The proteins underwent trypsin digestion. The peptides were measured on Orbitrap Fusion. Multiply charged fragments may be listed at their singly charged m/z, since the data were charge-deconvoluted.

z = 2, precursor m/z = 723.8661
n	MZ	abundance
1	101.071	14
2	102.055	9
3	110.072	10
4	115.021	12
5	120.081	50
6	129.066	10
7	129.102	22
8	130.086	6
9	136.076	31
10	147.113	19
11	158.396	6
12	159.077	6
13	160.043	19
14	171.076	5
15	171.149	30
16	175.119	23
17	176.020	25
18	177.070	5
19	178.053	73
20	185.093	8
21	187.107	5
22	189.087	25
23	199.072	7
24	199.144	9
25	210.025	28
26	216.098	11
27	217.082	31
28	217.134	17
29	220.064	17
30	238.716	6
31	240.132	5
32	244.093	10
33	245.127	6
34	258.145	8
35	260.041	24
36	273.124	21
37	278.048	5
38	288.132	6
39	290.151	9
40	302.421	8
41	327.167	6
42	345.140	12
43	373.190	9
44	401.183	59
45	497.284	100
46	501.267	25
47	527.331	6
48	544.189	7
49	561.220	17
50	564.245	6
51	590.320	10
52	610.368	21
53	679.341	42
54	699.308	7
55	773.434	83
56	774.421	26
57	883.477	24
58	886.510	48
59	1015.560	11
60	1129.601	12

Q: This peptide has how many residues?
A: A total of 13 residues.

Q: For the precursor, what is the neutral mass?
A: 1445.718 Da, found by subtracting 1.00728 from the m/z and multiplying the difference by 2.

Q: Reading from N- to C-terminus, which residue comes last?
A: Residue: arginine (R).

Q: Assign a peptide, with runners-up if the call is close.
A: SETNEIYIPAGPR (secure)

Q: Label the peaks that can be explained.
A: 102.06 -> immonium E, 136.08 -> immonium Y, 175.12 -> y1, 189.09 -> a2, 199.07 -> b2-H2O, 217.08 -> b2, 345.14 -> ETN internal, 497.28 -> y5, 544.19 -> b5-NH3, 561.22 -> b5, 610.37 -> y6, 773.43 -> y7, 886.51 -> y8, 1015.56 -> y9, 1129.60 -> y10

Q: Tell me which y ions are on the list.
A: y1, y5, y6, y7, y8, y9 and y10.